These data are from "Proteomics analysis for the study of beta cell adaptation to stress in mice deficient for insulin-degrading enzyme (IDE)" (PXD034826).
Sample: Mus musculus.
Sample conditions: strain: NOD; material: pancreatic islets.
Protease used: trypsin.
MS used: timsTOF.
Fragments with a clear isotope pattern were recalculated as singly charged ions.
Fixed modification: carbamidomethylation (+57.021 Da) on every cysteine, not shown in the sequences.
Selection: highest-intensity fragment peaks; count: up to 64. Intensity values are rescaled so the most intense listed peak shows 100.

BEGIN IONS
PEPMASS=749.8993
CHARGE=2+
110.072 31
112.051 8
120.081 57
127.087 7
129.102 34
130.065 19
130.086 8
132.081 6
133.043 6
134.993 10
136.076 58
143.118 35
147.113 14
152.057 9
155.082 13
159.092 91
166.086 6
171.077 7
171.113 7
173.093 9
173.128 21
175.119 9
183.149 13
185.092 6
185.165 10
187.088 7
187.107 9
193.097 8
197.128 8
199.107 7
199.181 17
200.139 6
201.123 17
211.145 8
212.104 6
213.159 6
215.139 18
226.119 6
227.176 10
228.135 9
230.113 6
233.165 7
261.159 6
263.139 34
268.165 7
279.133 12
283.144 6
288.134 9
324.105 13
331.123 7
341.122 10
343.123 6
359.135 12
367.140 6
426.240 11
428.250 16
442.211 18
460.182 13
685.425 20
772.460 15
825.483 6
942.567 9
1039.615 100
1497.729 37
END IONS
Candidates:
1. GDWTPGLSPIQTVK [0.90]
Mods: none | Mass error: +0.9 ppm | Share of listed intensity explained: 34% | Bond coverage: 6 of 13 | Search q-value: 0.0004 | Neutral mass: 1497.784 Da | Order not shown by the fragments: G1-W3, G6-L7, P9-V13
Annotated peaks: {"147.113": "y1", "685.425": "y6", "772.460": "y7", "942.567": "y9", "1039.615": "y10", "359.135": "b3", "460.182": "b4", "129.102": "y1-H2O", "130.086": "y1-NH3", "341.122": "b3-H2O", "268.165": "int. PGL", "442.211": "int. WTPG", "159.092": "imm W"}